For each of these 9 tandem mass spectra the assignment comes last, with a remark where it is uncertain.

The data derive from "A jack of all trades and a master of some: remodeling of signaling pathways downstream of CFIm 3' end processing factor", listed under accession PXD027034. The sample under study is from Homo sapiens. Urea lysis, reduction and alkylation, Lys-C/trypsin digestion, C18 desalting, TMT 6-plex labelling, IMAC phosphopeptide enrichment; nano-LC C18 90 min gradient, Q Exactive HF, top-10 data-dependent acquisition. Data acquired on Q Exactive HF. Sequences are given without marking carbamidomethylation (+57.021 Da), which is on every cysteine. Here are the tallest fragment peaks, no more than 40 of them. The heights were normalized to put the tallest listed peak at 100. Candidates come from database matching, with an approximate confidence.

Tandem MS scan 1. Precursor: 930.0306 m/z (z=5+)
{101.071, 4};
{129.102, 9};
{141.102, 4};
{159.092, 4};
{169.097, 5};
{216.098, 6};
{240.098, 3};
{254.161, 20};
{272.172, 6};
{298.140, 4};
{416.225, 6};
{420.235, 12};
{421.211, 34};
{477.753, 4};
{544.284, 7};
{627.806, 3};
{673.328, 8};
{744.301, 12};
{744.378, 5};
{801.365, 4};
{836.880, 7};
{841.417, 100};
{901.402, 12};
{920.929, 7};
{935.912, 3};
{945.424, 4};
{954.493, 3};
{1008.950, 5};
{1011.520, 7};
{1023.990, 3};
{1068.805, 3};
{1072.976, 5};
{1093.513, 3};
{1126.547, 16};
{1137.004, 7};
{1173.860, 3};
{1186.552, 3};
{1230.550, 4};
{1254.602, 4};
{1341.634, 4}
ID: no confident match

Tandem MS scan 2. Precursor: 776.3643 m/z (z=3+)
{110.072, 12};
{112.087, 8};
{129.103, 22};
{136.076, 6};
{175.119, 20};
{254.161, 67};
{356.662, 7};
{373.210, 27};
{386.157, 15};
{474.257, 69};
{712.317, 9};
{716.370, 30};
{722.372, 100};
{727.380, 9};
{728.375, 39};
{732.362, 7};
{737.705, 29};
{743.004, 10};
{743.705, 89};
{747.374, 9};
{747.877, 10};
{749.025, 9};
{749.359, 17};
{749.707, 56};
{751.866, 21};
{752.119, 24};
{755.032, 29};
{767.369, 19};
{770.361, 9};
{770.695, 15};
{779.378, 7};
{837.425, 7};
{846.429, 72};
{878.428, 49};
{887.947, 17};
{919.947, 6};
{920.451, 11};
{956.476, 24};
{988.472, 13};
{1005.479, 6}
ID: not identified

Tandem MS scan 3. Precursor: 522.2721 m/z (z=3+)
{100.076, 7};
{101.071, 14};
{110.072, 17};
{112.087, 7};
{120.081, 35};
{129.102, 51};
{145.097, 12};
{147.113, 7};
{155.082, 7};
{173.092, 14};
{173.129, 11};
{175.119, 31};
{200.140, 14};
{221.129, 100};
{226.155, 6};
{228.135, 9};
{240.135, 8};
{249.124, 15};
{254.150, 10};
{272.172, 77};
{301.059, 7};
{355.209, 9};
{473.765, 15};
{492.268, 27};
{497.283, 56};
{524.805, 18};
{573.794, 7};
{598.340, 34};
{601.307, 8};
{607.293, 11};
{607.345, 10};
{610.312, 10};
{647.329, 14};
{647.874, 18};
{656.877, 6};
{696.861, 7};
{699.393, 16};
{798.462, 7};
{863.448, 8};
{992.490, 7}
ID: unknown

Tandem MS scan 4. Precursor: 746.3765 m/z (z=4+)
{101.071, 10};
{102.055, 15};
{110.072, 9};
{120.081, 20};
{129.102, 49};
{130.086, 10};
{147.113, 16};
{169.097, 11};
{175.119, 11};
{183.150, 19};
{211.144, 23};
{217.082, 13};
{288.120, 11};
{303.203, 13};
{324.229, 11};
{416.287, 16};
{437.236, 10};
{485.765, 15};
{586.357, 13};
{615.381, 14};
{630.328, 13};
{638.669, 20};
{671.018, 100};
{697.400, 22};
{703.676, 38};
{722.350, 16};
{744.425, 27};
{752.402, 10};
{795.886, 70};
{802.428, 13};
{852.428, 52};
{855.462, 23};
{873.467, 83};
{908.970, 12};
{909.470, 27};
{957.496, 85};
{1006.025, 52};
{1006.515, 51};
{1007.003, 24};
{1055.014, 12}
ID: unidentified

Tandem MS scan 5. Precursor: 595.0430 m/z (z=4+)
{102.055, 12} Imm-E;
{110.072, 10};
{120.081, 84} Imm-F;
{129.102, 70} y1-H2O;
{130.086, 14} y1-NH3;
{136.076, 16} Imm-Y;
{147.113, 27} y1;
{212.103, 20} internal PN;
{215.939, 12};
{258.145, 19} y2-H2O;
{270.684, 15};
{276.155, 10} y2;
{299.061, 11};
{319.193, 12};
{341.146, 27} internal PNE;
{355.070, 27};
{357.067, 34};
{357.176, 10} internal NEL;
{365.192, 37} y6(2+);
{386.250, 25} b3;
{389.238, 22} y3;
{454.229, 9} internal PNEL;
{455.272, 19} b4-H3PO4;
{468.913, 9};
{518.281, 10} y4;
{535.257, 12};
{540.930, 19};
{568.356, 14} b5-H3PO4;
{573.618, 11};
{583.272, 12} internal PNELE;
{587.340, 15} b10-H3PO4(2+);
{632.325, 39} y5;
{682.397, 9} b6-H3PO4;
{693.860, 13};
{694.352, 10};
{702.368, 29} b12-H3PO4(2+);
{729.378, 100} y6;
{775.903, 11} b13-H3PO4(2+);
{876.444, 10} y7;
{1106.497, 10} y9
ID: TRKS[+79.9663]INYSKIDDFPNELEK
How sure: about even
Other contenders: T[+79.9663]RKSINYSKIDDFPNELEK (less likely); TRKSINYS[+79.9663]KIDDFPNELEK (less likely)
The peaks do not settle the modification site.

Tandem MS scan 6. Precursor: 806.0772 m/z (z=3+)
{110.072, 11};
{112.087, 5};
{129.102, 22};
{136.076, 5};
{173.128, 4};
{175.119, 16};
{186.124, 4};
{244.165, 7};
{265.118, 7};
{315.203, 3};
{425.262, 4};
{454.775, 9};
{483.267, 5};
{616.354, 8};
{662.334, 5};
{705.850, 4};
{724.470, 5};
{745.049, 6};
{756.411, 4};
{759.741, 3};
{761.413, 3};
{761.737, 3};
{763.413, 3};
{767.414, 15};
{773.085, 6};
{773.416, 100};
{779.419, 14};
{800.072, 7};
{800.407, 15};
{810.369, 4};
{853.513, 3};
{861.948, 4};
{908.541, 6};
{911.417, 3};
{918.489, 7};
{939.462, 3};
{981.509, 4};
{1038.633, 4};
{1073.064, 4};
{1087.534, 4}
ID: no reliable match

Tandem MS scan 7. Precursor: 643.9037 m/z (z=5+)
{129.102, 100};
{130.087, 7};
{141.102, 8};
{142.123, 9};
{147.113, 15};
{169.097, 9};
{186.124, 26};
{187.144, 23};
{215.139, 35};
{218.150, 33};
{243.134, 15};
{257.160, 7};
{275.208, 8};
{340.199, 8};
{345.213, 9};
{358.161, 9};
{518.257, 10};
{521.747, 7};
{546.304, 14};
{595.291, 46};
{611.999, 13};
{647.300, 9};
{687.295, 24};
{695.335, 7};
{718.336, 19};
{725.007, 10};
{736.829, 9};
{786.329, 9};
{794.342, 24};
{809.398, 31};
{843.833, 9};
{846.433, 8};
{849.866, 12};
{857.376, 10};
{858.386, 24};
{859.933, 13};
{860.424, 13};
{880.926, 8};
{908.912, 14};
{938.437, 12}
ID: not identified

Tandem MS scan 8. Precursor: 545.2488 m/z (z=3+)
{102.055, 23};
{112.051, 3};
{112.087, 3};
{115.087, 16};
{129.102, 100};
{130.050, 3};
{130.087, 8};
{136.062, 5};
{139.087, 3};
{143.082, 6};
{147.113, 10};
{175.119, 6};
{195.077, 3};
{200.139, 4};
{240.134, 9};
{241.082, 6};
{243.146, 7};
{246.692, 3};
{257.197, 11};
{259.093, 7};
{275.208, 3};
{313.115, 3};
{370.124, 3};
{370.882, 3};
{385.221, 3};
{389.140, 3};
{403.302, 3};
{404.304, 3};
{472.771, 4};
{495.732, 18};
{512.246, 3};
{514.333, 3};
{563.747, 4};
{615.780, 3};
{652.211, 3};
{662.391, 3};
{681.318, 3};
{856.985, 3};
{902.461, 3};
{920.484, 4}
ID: unassigned

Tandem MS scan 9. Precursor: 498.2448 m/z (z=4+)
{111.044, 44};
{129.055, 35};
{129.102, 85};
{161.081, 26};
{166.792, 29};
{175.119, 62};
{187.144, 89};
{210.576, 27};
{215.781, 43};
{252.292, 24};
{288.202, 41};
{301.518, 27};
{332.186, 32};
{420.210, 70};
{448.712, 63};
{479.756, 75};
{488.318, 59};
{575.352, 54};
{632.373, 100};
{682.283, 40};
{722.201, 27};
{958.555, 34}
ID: no peptide assigned